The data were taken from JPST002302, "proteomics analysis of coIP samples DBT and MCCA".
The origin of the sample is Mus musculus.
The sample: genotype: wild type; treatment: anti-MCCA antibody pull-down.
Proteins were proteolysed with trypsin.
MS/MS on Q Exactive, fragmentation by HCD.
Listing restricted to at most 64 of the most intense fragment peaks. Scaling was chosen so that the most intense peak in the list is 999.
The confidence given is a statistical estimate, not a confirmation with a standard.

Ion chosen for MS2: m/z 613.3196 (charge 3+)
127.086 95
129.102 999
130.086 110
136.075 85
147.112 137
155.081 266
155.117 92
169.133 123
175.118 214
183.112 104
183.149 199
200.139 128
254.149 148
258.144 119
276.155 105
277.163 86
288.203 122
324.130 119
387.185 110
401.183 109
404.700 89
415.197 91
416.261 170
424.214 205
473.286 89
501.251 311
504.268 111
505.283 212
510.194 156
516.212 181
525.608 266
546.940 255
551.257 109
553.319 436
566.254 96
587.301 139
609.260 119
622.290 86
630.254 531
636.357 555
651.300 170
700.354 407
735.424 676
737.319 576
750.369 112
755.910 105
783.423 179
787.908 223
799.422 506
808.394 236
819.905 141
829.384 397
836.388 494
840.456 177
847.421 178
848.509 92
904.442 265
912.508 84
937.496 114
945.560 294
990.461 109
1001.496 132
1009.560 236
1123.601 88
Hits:
#1 KAPGVM[Oxidation]DNPLVM[Oxidation]HQLR (0.99)
Formula: C78H132N24O23S2 | Calculated mass: 1836.9339 Da | Error: +1.7 ppm | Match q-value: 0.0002 | Protein: Myosin-6 (Myh6, Q02566)
Assigned peaks: 175.118: y1 | 183.112: b2-NH3 | 200.139: b2 | 254.149: internal PGV | 277.163: y4++ | 288.203: y2 | 401.183: internal PGVM[Oxidation] | 415.197: b8++ | 416.261: y3 | 473.286: y8-CH4SO++ | 505.283: y8++ | 516.212: internal PGVM[Oxidation]D | 546.940: y14+++ | 553.319: y4 | 630.254: internal PGVM[Oxidation]DN | 636.357: y5-CH4SO | 700.354: y5 | 735.424: y6-CH4SO | 787.908: y14-CH4SO++ | 799.422: y6 | 819.905: y14++ | 829.384: b8 | 848.509: y7-CH4SO | 912.508: y7 | 945.560: y8-CH4SO | 1009.560: y8 | 1123.601: y9
Probable co-eluting peptide: AGVGEHADVPGPVM[Oxidation]VEEK (3+), giving 147.112: y1 | 276.155: y2 | 504.268: y4 | 551.257: b6 | 622.290: b7 | 651.300: y5 | 737.319: b8 | 750.369: y6 | 836.388: b9 | 847.421: y7 | 904.442: y8 | 990.461: b11 | 1001.496: y9